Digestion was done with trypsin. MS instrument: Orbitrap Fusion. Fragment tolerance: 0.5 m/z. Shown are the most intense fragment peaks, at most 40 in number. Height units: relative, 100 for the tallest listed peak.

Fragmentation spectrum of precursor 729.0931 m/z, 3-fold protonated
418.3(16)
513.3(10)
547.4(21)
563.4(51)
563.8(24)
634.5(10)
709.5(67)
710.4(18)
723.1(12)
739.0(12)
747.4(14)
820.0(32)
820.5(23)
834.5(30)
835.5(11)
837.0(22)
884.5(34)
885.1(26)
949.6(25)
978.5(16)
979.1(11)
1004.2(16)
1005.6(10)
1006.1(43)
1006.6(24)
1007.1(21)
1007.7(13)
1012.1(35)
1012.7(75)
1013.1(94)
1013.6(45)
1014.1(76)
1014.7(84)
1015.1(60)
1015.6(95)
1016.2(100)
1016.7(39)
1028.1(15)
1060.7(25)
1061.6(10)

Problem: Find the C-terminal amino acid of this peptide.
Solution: Residue: arginine (R).

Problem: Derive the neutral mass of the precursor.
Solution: In daltons, 2184.257, from (m/z − 1.00728) × 3.

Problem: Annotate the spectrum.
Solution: 513.3 (y4), 709.5 (y6 +PV), 978.5 (y8 +LR), 563.4 (y9(2+) +F), 820.0 (y14(2+)), 884.5 (y15(2+) +E), 418.3 (b1 +[TMTpro]-L), 547.4 (b2 +E), 634.5 (b3 +S), 747.4 (b4 +L), 834.5 (b5 +S), 1060.7 (b7 +PE), 739.0 (b10(2+) +FLR), 837.0 (b12(2+) +PV), 949.6 (b14(2+) +PQ), 1006.1 (b15(2+) +L), 723.1 (precursor-H2O(3+)), 710.4 (y6+i), 835.5 (b5+i), 1061.6 (b7+i)

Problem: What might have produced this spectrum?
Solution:
1. [TMTpro]-LESLSPEFLRPVPQLR, 0.99

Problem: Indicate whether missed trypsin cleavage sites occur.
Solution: Zero missed sites.